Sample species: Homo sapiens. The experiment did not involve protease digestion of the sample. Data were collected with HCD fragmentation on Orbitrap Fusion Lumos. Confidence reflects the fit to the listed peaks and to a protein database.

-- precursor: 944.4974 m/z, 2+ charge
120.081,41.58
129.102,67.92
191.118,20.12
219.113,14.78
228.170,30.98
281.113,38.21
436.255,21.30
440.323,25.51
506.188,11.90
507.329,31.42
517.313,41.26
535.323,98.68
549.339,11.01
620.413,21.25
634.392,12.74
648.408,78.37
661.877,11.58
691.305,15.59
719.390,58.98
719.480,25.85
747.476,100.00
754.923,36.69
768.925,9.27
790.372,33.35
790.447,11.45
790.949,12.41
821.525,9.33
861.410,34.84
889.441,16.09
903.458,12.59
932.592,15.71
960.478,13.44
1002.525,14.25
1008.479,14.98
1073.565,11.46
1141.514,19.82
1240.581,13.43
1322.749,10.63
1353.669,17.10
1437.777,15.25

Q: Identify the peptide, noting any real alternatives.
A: [-17.0265]-QPVKVLVGKNFEDVAFD [confident]

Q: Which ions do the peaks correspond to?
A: {"b7": 747.48, "b5": 535.32, "b6": 648.41, "b13(2+)": 719.39, "Imm-F": 120.08, "b5-H2O": 517.31, "y2": 281.11, "a5": 507.33, "internal VK": 228.17, "a7": 719.48, "internal VKVL": 440.32, "b4": 436.26, "a6": 620.41, "internal AF-CO": 191.12, "y10": 1141.51, "y12": 1353.67, "b9": 932.59, "b13": 1437.78, "internal AF": 219.11, "y11": 1240.58, "internal NFED": 506.19, "b12(2+)": 661.88, "b12": 1322.75, "b14(2+)": 768.93}

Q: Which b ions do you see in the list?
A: b4, b5, b6, b7, b9, b12, b13 and b14.